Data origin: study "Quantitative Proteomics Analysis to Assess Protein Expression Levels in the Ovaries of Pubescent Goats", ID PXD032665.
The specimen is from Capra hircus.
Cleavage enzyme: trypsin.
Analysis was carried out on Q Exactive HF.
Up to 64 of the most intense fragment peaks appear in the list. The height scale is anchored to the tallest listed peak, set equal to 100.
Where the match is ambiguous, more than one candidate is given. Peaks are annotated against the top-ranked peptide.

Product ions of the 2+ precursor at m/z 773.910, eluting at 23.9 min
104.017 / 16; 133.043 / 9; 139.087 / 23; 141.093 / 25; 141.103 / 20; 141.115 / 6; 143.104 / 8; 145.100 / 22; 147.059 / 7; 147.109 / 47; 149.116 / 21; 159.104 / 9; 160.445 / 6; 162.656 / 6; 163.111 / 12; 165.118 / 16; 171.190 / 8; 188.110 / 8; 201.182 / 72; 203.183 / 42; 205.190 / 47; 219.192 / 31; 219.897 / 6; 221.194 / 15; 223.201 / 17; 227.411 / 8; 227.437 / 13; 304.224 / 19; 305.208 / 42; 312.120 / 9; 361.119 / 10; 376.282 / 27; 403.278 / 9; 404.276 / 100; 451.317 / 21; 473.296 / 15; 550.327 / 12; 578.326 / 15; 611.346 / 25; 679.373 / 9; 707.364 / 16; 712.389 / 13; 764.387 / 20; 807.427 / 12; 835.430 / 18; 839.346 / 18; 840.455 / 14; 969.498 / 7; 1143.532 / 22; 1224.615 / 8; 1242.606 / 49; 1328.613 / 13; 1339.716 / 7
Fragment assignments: 404.276 b1; 376.282 a1; 611.346 y2; 1143.532 y7; 451.317 y1; 764.387 b4; 835.430 b5; 707.364 b3; 578.326 b2; 840.455 y5; 712.389 y3; 550.327 a2; 807.427 a5; 679.373 a3; 133.043 C(cam) immonium; 969.498 y6
Candidate peptides:
1. [iTRAQ8plex]-VC[Propionamide]EGATC[Carbamidomethyl]K[iTRAQ8plex]	90%
Modified residues: an iTRAQ 8-plex tag on the N-terminus, propionamide on C2, carbamidomethylation on C7 and an iTRAQ 8-plex tag on K8 | Bond coverage: 7 of 7 | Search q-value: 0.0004 | Precursor neutral mass: 1545.805 Da